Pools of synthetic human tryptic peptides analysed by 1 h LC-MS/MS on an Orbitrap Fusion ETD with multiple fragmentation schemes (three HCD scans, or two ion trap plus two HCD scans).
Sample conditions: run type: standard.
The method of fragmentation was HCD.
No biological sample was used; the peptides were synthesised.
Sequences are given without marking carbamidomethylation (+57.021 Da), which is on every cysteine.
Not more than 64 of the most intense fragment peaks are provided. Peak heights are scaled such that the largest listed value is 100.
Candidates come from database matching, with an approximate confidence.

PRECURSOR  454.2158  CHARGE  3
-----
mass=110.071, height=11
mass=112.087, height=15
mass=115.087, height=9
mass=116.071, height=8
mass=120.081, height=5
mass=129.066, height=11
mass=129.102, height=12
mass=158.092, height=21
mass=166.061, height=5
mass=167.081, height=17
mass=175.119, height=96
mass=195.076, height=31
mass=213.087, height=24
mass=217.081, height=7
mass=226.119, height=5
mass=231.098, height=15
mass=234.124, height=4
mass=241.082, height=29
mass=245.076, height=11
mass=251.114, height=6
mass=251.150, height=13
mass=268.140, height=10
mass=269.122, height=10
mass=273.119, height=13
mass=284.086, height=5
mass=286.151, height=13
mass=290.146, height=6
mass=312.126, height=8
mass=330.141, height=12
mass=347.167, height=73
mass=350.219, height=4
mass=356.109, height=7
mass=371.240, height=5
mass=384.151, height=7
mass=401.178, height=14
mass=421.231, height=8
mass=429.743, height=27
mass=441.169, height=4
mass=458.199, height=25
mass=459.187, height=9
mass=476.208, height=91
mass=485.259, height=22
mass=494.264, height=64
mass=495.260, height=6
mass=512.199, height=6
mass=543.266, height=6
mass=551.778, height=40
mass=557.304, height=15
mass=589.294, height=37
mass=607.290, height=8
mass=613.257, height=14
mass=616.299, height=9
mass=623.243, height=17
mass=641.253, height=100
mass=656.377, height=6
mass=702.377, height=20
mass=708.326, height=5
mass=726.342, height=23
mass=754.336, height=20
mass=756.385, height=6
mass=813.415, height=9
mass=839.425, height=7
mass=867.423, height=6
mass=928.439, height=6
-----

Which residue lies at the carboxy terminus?
R, that is, arginine.

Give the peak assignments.
175.119: y1
290.146: y2
347.167: y3
476.208: y4
589.294: y5
702.377: y6
429.743: y7 2+
494.264: y8 2+
551.778: y9 2+
616.299: y10 2+
158.092: y1-NH3
273.119: y2-NH3
458.199: y4-H2O
459.187: y4-NH3
421.231: y7-NH3 2+
485.259: y8-H2O 2+
543.266: y9-NH3 2+
607.290: y10-H2O 2+
241.082: b2-H2O
356.109: b3-H2O
641.253: b5-H2O
754.336: b6-H2O
867.423: b7-H2O
231.098: a2
217.081: int(ED-CO)
245.076: int(ED)
268.140: int(ER-H2O)
286.151: int(ER)
401.178: int(DER)
112.087: imm(R-NH3)

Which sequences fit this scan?
EEDERLLEGDR
Assignment confidence: 99%

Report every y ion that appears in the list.
y1, y2, y3, y4, y5, y6, y7, y8, y9 and y10.

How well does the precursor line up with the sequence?
Calculated m/z 454.2162 implies an error of -0.8 ppm.

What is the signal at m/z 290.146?
m/z 290.146 is assigned as y2, that is, the last 2 residues (DR), charge 1+.